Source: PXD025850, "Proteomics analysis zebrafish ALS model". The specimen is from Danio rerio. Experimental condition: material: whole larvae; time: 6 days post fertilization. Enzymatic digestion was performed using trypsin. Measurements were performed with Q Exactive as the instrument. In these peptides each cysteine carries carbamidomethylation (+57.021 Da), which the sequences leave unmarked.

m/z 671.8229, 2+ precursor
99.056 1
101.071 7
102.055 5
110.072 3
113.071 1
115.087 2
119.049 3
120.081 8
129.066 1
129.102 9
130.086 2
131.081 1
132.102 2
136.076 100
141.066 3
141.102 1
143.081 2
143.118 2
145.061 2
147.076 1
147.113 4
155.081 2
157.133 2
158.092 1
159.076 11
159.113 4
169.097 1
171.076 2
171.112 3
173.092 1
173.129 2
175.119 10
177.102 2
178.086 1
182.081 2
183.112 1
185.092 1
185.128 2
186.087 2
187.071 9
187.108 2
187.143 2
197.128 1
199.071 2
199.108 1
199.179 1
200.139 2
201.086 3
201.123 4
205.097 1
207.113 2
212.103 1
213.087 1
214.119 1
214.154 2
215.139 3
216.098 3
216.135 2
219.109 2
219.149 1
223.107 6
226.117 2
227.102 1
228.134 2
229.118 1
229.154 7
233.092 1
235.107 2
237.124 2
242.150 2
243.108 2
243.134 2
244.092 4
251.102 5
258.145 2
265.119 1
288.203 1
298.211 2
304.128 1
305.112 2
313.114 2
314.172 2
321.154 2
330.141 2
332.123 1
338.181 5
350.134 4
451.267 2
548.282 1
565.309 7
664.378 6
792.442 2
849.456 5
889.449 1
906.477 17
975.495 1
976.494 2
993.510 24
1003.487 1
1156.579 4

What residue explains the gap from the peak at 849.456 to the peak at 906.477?
The observed gap, 57.021, agrees with the residue mass of glycine (G), 57.021.

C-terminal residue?
R (arginine).

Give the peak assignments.
101.071 → imm Q
136.076 → imm Y
145.061 → int(SG)
158.092 → y1-NH3
159.076 → a2
175.119 → y1
186.087 → int(GQ)
187.071 → b2
200.139 → int(QV-CO)
207.113 → int(AY-CO)
214.119 → int(VN)
223.107 → int(YS-CO)
228.134 → int(QV)
233.092 → int(YS-H2O)
235.107 → int(AY)
243.108 → int(GGQ)
251.102 → int(YS)
321.154 → y2-NH3
330.141 → int(SGGQ)
332.123 → b3-H2O
338.181 → y2
350.134 → b3
451.267 → y3
548.282 → y4-NH3
565.309 → y4
664.378 → y5
792.442 → y6
849.456 → y7
889.449 → y8-NH3
906.477 → y8
975.495 → y9-H2O
993.510 → y9
1156.579 → y10

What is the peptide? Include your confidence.
#1 DAYSGGQVNLYR (0.99)

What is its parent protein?
Proteasome subunit beta (psmb5, Q6IQD0), residues 232 to 243.

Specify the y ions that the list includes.
y1, y2, y3, y4, y5, y6, y7, y8, y9 and y10.

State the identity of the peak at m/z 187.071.
That peak, m/z 187.071, is b2: the first 2 residues (DA), charge 1+.

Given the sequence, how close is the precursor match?
The computed m/z is 671.8229; the error is therefore -0.1 ppm.